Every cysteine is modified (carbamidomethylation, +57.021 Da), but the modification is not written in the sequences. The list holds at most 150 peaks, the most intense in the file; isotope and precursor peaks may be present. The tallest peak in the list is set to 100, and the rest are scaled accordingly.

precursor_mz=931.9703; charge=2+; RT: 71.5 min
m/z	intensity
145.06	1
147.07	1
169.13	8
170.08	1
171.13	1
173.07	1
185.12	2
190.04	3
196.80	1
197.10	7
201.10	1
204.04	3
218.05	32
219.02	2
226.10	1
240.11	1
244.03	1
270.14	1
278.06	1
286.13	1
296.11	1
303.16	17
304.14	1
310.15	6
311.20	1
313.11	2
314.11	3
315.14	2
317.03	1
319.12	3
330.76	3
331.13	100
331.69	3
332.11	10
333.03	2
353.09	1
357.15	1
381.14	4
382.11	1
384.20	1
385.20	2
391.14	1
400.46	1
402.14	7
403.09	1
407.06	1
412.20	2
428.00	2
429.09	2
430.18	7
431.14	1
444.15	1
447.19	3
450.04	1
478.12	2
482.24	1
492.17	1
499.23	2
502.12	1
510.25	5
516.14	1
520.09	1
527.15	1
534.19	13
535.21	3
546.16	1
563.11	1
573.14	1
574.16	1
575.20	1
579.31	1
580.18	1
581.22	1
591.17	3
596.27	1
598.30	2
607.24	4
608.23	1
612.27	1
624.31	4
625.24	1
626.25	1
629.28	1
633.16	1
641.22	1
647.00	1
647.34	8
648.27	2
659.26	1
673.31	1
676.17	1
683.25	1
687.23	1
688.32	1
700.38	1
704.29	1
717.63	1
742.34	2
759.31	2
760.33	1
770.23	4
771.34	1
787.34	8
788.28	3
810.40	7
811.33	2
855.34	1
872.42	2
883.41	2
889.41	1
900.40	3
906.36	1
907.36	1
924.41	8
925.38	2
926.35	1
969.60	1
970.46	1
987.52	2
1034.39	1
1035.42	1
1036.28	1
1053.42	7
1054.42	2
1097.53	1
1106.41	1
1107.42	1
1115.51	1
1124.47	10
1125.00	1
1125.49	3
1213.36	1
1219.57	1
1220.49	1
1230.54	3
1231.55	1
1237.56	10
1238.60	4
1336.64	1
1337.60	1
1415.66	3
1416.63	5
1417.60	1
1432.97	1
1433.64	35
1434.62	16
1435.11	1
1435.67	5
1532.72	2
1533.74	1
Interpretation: CGLVPVLAENYLSQDGK, 99%
Modified residues: only the fixed ones
Molecular formula: C81H131N21O27S
Monoisotopic mass: 1861.9244 Da
Error: +0.9 ppm
Matched intensity: 55%
Bond coverage: 11 of 16
Order not fixed by the main ion series: C1-G2, P5-V6, A8-E9, N10-Y11, G16-K17
Peak identities:
m/z 190.04: a2+
m/z 204.04: y2+
m/z 218.05: b2+
m/z 303.16: a3+
m/z 313.11: b3-H2O+
m/z 314.11: b3-NH3+
m/z 319.12: y3+
m/z 331.13: b3+
m/z 402.14: a4+
m/z 429.09: y4-H2O+
m/z 447.19: y4+
m/z 499.23: a5+
m/z 534.19: y5+
m/z 535.21: y5+ 13C
m/z 647.34: y6+
m/z 648.27: y6+ 13C
m/z 924.41: y8+
m/z 925.38: y8+ 13C
m/z 1124.47: y10+
m/z 1237.56: y11+
m/z 1238.60: y11+ 13C
m/z 1415.66: y13-H2O+
m/z 1433.64: y13+
m/z 1434.62: y13+ 13C

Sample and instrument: Peptides were generated by digestion with trypsin. Ion dissociation was performed by HCD. The fragment scans are low resolution (about ±0.5 m/z).